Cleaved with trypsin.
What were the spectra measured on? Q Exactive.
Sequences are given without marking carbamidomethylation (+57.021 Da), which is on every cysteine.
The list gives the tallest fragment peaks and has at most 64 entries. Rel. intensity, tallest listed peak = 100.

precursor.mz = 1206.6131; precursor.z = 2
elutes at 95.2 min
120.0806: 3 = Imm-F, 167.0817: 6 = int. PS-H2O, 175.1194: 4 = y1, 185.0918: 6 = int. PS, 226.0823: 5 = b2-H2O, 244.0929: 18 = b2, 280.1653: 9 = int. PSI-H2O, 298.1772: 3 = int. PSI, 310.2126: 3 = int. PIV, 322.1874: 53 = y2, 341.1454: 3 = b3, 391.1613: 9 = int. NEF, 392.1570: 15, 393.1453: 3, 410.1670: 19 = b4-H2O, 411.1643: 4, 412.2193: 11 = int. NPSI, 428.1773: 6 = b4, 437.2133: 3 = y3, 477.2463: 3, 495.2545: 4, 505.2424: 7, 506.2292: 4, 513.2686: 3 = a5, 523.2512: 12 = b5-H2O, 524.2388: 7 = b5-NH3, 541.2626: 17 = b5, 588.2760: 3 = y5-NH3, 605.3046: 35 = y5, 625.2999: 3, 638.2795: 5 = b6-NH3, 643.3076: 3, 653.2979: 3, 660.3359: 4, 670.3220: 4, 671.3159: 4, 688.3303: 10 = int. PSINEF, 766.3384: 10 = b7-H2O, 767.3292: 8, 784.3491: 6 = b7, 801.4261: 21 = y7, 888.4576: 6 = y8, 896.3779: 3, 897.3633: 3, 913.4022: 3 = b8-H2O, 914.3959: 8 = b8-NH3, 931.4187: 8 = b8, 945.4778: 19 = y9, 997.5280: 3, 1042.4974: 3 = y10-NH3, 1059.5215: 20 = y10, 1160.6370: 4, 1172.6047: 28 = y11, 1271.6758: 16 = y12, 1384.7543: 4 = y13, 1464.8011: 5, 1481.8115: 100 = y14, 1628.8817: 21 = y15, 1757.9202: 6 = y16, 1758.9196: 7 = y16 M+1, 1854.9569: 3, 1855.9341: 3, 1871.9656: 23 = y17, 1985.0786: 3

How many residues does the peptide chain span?
It has 22 residues.

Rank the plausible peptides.
ENPSINEFPIVLNGSPVPADFR, probability 0.99

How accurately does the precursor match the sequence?
Computed m/z 1206.6133, giving -0.2 ppm error.

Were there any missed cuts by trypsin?
No, none.

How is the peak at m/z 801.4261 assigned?
The ion at m/z 801.4261 is y7, corresponding to the last 7 residues (PVPADFR), charge 1+.

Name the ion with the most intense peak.
The m/z 1481.8115 peak is y14, meaning the last 14 residues (PIVLNGSPVPADFR), charge 1+.